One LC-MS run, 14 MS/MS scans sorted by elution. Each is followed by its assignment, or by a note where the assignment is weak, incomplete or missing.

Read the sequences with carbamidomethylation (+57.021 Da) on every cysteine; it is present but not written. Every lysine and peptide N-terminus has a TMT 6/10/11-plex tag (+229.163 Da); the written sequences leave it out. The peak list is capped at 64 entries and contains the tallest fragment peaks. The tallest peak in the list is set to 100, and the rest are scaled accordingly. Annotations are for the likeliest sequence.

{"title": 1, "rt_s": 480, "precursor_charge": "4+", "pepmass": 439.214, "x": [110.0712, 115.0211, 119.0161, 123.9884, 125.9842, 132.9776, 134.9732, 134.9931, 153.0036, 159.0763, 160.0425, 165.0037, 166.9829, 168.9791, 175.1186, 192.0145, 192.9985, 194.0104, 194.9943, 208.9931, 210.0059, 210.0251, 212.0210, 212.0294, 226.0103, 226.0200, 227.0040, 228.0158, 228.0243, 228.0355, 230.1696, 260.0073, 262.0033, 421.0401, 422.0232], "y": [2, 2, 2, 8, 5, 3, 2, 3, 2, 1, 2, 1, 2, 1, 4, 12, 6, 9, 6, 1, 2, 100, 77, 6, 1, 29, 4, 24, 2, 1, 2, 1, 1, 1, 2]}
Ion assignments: none made
Peptide candidates: unassigned

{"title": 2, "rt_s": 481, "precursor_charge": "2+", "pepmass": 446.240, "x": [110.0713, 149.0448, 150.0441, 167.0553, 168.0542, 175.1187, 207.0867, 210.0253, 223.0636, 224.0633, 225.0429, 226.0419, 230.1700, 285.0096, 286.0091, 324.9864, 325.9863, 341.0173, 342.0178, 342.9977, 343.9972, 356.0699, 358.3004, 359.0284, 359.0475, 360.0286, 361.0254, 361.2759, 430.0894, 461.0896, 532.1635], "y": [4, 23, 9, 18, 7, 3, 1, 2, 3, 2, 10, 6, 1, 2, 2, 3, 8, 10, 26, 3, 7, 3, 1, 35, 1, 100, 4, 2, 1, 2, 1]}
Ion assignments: none made
Peptide candidates: unidentified

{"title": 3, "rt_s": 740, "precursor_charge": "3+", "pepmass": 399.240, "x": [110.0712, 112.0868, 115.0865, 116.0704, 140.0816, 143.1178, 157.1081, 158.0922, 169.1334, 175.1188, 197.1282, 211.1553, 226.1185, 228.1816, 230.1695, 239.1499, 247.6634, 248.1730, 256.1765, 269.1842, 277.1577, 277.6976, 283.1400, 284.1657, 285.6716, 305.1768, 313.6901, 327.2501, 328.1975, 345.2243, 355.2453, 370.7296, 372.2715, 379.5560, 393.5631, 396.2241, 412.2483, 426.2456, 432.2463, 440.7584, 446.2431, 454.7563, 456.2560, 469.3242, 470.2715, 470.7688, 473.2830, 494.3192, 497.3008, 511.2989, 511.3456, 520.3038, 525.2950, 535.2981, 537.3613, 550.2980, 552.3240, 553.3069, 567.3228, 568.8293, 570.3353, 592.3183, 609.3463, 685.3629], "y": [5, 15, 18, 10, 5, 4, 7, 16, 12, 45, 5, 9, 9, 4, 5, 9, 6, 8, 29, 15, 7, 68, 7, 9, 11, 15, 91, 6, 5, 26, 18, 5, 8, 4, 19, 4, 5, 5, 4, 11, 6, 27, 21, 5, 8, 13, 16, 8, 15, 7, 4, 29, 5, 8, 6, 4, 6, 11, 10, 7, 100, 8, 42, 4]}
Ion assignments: none made
Peptide candidates: unidentified

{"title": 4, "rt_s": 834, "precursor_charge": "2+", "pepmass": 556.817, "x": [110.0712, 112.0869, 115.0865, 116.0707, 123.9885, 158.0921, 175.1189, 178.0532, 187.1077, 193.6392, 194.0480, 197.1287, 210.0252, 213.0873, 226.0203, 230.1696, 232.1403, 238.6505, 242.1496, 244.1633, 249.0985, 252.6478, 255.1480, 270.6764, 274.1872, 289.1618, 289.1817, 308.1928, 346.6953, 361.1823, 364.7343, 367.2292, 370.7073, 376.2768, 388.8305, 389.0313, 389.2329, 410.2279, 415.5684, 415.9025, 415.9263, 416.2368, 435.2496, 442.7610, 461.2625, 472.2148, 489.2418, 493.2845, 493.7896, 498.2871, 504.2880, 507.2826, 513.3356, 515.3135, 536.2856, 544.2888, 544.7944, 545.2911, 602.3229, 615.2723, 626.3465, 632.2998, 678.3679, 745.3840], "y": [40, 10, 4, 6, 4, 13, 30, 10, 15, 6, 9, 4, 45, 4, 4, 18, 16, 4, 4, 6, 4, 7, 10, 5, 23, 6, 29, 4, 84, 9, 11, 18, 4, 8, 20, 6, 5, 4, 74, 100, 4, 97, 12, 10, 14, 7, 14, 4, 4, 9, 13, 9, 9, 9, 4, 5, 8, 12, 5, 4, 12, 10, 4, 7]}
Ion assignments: none made
Peptide candidates: no peptide assigned

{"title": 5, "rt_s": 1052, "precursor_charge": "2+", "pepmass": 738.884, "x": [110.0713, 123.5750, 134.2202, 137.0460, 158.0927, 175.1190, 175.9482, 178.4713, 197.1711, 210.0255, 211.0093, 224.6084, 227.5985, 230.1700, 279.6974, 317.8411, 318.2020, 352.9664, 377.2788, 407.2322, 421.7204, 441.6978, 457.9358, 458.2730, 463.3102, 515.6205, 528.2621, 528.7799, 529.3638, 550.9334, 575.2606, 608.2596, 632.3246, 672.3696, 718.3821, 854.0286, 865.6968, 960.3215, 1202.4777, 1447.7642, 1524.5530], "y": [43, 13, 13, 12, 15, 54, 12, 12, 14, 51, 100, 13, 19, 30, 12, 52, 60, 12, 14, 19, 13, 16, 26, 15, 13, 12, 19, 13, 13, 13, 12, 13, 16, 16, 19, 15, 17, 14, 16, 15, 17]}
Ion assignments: none made
Peptide candidates: not identified

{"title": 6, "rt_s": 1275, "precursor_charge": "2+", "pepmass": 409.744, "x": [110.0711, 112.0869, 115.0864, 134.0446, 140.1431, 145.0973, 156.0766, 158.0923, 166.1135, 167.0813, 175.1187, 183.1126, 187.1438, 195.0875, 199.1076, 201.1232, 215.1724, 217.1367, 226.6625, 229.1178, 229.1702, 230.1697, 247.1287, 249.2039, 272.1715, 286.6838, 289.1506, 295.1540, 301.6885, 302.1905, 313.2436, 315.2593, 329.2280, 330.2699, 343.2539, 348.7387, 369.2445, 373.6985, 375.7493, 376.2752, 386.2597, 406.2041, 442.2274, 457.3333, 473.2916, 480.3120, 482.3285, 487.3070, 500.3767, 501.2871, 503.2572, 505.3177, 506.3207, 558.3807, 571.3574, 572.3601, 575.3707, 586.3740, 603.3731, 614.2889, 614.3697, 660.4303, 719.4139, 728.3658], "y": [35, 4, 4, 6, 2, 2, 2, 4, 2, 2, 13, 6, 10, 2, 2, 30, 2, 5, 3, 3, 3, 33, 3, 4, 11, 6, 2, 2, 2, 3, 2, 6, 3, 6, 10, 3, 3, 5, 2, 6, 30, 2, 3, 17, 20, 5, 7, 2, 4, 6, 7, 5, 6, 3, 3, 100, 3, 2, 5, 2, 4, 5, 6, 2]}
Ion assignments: none made
Peptide candidates: unidentified

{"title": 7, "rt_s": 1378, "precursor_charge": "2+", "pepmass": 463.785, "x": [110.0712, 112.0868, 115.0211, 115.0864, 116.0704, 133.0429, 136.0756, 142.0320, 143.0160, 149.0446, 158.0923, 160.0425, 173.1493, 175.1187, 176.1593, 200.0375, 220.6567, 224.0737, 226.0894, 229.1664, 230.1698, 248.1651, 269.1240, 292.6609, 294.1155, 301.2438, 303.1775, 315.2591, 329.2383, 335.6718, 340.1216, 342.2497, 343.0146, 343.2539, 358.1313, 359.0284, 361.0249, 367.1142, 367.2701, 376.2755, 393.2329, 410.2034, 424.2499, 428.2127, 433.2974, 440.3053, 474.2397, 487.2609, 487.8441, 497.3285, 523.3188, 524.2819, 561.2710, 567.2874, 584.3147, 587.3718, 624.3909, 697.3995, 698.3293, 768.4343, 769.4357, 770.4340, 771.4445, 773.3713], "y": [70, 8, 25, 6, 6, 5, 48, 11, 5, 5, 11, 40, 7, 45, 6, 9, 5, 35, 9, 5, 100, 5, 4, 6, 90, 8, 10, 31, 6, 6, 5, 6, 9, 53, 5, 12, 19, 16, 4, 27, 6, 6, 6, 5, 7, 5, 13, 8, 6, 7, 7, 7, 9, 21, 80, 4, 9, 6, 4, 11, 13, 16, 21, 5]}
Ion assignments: none made
Peptide candidates: unidentified

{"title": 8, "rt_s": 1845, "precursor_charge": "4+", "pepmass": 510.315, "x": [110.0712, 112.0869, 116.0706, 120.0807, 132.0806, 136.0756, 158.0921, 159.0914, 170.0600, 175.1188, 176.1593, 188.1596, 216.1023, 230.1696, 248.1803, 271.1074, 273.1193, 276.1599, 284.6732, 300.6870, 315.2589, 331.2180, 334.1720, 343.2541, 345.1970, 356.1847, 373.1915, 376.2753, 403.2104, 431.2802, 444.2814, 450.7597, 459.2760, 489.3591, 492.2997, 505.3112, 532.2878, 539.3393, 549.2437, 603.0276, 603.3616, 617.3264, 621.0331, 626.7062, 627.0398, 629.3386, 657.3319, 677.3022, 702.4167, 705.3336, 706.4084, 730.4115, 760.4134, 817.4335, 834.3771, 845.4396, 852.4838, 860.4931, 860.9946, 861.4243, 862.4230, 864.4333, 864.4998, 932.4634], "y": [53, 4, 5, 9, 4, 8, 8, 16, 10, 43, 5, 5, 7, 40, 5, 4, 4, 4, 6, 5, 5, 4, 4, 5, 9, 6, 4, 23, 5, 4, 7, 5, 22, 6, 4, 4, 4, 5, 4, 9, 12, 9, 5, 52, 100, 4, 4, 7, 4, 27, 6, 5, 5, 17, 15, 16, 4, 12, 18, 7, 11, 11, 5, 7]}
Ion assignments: none made
Peptide candidates: no peptide assigned

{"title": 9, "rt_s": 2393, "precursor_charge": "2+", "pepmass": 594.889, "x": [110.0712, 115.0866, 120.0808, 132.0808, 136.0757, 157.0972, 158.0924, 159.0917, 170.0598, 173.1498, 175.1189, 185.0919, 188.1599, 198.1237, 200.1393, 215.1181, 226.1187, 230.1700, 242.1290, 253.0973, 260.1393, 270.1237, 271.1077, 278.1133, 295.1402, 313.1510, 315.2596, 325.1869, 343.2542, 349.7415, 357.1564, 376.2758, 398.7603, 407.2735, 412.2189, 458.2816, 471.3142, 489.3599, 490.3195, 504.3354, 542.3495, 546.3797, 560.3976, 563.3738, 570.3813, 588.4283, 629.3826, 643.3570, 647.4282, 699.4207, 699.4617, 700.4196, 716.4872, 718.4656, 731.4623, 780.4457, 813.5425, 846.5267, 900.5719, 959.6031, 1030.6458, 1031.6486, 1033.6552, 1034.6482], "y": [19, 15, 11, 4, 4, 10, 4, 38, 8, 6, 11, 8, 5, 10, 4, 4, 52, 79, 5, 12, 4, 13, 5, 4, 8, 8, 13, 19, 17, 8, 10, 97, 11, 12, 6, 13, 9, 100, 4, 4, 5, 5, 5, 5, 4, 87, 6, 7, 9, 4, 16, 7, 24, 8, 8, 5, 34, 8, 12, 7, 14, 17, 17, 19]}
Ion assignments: none made
Peptide candidates: unknown

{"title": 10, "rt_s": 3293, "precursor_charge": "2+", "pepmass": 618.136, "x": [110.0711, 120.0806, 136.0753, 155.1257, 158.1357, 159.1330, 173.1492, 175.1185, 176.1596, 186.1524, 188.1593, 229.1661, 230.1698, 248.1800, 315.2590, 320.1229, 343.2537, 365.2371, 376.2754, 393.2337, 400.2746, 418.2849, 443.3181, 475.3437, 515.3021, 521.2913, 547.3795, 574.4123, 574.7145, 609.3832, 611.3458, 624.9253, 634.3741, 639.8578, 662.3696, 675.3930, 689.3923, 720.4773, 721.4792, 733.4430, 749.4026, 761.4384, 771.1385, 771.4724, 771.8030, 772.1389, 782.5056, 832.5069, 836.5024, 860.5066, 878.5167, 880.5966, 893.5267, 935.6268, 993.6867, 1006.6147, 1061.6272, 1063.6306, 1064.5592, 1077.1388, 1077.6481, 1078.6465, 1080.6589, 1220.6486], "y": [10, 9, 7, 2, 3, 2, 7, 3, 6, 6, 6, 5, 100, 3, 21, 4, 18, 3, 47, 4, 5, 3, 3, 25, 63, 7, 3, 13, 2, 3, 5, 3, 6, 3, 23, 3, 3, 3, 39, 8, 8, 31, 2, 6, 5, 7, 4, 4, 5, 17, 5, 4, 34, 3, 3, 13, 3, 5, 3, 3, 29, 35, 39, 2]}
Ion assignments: none made
Peptide candidates: not identified
Seems to contain ions of: IGDFVVK (2+), giving y1 376.28, b2 400.27, y2 475.34, b3 515.30, y3 574.41, b4 662.37, y4 721.48, b5 761.44, y5 836.50, b6 860.51, y6 893.53

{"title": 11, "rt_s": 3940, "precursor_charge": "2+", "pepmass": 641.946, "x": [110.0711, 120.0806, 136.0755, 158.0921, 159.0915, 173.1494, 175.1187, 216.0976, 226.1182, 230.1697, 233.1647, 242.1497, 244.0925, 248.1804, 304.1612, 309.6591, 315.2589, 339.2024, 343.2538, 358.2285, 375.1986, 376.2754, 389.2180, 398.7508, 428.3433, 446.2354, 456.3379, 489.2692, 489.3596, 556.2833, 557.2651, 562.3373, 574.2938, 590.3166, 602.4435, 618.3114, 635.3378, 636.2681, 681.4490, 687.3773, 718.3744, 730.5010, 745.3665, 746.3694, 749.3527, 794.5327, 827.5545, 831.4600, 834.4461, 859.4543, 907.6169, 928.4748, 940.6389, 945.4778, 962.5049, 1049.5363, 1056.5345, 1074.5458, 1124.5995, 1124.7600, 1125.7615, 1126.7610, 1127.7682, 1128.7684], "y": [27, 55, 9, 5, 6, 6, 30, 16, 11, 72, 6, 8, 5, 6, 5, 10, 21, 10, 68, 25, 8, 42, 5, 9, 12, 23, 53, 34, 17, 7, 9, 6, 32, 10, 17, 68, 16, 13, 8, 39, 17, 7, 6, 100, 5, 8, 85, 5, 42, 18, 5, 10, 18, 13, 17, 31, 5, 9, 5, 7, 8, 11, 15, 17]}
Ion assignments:
y1 +K 376.28
y2 +L 489.36
y3 +L 602.44
y4 +Q 730.50
y5 +P 827.55
y6 +L 940.64
b1 +L 343.25
b2 +L 456.34
b4 +PQ 681.45
b5 +L 794.53
b6 +L 907.62
a1 315.26
a2 428.34
internal LPQ 339.20
tag ion 230.17
Peptide candidates:
#1 LLPQLLK 80%
#2 ILPQLLK 10%

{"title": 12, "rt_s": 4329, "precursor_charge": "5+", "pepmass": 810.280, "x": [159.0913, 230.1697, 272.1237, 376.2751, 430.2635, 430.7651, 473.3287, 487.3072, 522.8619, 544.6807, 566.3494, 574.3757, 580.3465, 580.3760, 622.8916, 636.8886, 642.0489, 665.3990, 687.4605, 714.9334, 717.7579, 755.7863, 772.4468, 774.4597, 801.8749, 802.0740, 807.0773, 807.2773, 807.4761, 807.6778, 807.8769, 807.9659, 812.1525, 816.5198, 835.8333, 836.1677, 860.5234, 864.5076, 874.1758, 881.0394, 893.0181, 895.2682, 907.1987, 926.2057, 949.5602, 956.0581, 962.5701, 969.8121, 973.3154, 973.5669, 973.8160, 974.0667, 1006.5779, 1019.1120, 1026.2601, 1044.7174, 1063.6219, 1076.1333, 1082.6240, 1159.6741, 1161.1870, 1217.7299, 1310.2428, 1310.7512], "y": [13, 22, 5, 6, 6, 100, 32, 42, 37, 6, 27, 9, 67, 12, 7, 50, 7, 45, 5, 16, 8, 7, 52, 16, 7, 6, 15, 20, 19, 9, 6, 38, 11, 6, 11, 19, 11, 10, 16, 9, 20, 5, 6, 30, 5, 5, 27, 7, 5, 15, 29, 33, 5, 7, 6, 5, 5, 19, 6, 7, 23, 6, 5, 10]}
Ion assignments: none made
Peptide candidates: no peptide assigned

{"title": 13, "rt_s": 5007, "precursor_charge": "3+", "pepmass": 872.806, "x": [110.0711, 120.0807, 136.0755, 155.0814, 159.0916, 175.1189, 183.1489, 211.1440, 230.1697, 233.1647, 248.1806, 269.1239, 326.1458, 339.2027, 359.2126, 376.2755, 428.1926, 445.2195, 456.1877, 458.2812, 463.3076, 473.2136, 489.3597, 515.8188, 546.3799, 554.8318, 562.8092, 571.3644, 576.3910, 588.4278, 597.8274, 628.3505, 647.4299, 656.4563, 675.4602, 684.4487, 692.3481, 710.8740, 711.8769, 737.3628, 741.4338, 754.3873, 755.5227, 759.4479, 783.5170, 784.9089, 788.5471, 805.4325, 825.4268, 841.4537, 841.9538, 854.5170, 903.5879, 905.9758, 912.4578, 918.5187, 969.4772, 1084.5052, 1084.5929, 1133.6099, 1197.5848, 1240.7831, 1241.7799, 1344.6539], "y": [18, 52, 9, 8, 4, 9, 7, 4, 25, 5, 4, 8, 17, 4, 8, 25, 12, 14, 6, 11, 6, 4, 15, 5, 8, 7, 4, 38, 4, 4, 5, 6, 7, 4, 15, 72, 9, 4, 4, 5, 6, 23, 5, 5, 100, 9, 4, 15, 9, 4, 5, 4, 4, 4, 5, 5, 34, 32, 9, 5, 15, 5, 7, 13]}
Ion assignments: none made
Peptide candidates: none found

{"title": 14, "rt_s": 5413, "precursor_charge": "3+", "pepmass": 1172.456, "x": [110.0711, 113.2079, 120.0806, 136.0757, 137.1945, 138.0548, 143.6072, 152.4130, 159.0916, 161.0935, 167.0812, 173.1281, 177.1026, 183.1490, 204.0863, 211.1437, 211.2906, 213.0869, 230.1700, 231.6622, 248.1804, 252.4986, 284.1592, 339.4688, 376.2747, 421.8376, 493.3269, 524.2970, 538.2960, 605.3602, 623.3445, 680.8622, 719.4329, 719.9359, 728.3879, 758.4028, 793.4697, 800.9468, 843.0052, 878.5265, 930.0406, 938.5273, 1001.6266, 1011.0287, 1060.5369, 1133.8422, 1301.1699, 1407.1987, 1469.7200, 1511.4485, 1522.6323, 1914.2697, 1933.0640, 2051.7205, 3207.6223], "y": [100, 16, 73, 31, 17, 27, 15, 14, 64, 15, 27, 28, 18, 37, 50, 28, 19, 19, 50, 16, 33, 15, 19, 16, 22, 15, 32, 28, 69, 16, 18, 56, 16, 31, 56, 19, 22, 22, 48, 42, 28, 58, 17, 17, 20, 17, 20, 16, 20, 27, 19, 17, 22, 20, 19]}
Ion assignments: none made
Peptide candidates: unknown

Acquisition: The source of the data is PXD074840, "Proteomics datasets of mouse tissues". Species sampled: Mus musculus. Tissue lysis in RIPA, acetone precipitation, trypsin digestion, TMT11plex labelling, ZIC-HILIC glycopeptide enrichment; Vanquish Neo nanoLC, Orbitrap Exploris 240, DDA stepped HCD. Experimental condition: strain: C57BL/6N; sex: male and female mixed in TMT set. The enzyme used for digestion was trypsin. Note that the data were acquired on Orbitrap Exploris 240 with HCD fragmentation.